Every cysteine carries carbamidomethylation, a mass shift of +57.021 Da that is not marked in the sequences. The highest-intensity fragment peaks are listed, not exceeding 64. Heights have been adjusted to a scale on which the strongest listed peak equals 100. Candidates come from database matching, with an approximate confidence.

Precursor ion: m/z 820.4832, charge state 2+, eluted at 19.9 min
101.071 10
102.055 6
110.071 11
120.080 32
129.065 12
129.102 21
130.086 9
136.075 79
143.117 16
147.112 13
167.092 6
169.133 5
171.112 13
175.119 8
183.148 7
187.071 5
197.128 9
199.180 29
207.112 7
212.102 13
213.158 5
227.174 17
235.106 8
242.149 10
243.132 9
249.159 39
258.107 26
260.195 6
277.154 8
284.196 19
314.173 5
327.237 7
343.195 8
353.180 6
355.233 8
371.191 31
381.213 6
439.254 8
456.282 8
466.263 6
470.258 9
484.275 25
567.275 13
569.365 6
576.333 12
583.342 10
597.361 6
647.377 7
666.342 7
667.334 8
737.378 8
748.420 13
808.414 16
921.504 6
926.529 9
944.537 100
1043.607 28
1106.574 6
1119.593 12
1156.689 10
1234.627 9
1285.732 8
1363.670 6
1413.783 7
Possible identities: {"LLGAEIVPVTAGTGTLK": 0.99}
Modifications: none
Mass error: -2.3 ppm
Explained intensity: 51%
Backbone bonds with an ion: 10 of 16
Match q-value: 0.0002
Assignments: {"102.055": "Imm-E", "129.102": "y1-H2O", "130.086": "y1-NH3", "147.112": "y1", "199.180": "a2", "227.174": "b2", "242.149": "internal-LGA", "258.107": "internal-GAE", "260.195": "y2", "284.196": "b3", "314.173": "internal-AEI", "327.237": "a4", "355.233": "b4", "371.191": "internal-LGAE", "439.254": "internal-EIVP", "456.282": "a5", "466.263": "b5-H2O", "484.275": "b5", "569.365": "a6", "576.333": "y6", "597.361": "b6", "748.420": "y8", "926.529": "y10-H2O", "944.537": "y10", "1043.607": "y11", "1156.689": "y12", "1285.732": "y13", "1413.783": "y15"}
Looks chimeric with: YIQGANALAAVGEYAK (2+), giving b2 277.154, y3 381.213, y5 567.275, y6 666.342, y7 737.378, y8 808.414, y9 921.504, y11 1106.574

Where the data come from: Enzymatic digestion was performed using trypsin. Note that the data were acquired on Q Exactive HF with HCD fragmentation.